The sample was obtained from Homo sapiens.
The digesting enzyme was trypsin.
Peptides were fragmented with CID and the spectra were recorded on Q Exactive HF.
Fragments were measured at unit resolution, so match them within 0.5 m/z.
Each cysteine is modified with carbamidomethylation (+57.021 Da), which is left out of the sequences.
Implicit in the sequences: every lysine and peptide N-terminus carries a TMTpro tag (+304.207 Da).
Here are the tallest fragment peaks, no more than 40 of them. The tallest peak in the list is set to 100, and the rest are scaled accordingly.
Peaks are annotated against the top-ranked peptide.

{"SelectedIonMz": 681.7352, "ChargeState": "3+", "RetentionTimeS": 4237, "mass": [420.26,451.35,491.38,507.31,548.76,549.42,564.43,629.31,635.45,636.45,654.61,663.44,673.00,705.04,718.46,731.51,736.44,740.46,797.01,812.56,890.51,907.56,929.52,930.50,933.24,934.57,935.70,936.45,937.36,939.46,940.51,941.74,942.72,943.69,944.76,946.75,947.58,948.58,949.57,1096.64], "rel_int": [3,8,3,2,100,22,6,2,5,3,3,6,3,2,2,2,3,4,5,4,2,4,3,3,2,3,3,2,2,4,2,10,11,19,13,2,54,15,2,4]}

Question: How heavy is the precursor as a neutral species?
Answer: A neutral mass of 2042.184 Da follows from (m/z − 1.00728) × 3.

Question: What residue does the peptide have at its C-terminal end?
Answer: Residue: lysine (K).

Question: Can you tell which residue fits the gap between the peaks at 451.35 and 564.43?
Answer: The separation is 113.08, consistent with leucine or isoleucine (L/I) at residue mass 113.08.

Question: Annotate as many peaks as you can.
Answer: y1 451.35; y2 564.43; y3 635.45; y4 736.44; y6 947.58; y9++ 812.56; b1 420.26; b3++ 491.38; b4 1096.64; b4++ 548.76; b6++ 654.61; b8++ 740.46; b9++ 797.01; y3 iso1 636.45; y6 iso1 948.58

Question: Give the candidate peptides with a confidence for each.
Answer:
  DKEDPNTALK, 99%

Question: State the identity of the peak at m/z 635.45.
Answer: m/z 635.45: y3, the last 3 residues (ALK), charge 1+.

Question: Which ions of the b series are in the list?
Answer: b1, b3, b4, b6, b8 and b9.

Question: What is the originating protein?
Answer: G-protein coupled receptor-associated sorting protein 2 (GPRASP2, Q96D09), residues 354 to 363.

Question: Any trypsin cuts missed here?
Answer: 1 in total, after K2.